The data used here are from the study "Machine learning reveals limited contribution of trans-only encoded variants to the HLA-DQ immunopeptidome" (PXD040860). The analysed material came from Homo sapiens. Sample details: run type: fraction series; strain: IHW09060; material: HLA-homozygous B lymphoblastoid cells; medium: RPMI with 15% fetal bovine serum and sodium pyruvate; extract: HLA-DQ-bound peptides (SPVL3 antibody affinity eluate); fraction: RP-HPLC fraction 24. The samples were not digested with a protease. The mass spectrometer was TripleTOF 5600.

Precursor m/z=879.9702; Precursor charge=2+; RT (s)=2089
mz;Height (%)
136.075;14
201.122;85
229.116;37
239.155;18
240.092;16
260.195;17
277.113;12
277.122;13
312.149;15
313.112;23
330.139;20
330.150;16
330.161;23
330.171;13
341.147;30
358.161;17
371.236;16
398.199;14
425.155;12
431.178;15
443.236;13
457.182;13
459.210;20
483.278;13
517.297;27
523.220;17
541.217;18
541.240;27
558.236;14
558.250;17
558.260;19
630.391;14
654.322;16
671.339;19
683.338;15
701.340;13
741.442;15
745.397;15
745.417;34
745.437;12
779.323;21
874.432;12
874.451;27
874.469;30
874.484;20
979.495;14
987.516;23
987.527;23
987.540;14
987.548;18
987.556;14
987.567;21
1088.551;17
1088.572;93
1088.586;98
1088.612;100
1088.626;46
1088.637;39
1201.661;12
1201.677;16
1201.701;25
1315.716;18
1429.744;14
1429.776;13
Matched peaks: y(2)+ (260.195), y(4)+ (517.297), y(5)+ (630.391), y(6)+ (745.417), y(7)+ (874.451), y(8)+ (987.540), y(9)+ (1088.586), y(10)+ (1201.661), y(11)+ (1315.716), y(12)+ (1429.744), b(2)+ (229.116), b(3)+ (330.161), b(5)+ (558.250), b(6)+ (671.339), y(3)-NH3+ (371.236), b(3)-H2O+ (312.149), b(5)-NH3+ (541.217), b(6)-NH3+ (654.322), a(2)+ (201.122), internal-TNN (330.139), internal-LED (358.161), internal-TLED (459.210)
Rank 1: DLTNNITLEDLEQLK (very high)
Theoretical neutral mass: 1757.9047 Da
Backbone bonds with an ion: 11 of 14
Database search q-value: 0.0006
From protein: Astrocytic phosphoprotein PEA-15 (PEA15, Q15121)
Position in protein: 10-24
Protein's organism: Homo sapiens
Observed mass: 1757.926 Da
Order not fixed by the main ion series: D1-L2, E12-Q13, L14-K15